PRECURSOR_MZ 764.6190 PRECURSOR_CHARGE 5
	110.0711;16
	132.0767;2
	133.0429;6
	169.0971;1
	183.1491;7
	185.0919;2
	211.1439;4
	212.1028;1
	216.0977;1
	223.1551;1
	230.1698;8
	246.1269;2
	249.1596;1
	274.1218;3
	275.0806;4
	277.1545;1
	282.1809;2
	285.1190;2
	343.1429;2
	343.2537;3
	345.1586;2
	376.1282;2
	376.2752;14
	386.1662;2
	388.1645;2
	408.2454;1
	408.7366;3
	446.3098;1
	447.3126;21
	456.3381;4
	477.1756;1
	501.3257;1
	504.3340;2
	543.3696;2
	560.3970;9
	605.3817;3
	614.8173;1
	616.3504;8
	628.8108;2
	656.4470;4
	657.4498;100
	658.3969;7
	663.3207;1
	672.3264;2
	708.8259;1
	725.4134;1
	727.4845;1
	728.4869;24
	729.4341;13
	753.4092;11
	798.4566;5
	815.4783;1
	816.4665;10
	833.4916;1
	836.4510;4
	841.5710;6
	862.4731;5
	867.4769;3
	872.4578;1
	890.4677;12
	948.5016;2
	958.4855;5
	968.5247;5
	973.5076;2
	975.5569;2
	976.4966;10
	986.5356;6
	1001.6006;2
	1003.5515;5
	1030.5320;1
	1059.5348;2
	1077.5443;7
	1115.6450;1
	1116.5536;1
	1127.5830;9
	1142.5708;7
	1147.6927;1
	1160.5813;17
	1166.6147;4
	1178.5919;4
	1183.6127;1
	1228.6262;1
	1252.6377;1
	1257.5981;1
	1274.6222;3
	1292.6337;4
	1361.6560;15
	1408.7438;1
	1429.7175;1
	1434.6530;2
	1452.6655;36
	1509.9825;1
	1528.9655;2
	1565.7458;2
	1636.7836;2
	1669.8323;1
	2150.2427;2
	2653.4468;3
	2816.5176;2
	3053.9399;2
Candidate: (+229.16)-ALSDHHIYLEGTLLK(+229.16)PNMVTPGHAC(+57.02)TQK(+229.16)
ID confidence: 98%
Mods: a TMT 6/10/11-plex tag on the N-terminus, a TMT 6/10/11-plex tag on K15, carbamidomethylation on C25 and a TMT 6/10/11-plex tag on K28
Formula: C161[13C]12H279N42[15N]3O47S2
Calculated monoisotopic mass: 3818.0580 Da
Mass error: +0.2 ppm
Protein match: Fructose-bisphosphate aldolase A (ALDOA, P04075)
Ion assignments: Imm-H (110.0711), y1 (376.2752), b6 (890.4677), b5 (753.4092), y8 (1127.5830), whole tag (230.1698), b4 (616.3504), Imm-C(cam) (133.0429), b7 (1003.5515), a6 (862.4731), b8 (1166.6147), y5 (836.4510), y20 (2653.4468), y3 (605.3817), y6 (973.5076), y21 (2816.5176), a7 (975.5569), b15 (2150.2427), y2 (504.3340), y7 (1030.5320), y13 (1669.8323), b16-NH3++ (1115.6450), b3 (501.3257), b6-H2O (872.4578), a5 (725.4134), b10 (1408.7438), y9 (1228.6262), y9++ (614.8173)

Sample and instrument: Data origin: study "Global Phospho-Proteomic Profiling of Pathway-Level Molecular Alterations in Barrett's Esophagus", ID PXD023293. The sample comes from Homo sapiens. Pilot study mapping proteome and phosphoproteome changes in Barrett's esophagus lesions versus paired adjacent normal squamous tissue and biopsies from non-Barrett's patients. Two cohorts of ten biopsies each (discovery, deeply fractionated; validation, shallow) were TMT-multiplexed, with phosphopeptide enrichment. Sample conditions: material: esophageal biopsy; multiplexed: Barrett's esophagus, paired adjacent normal and non-Barrett's control biopsies. Digested with trypsin. Source instrument: Q Exactive HF-X. The software merged each recognised isotope cluster into one peak at charge 1.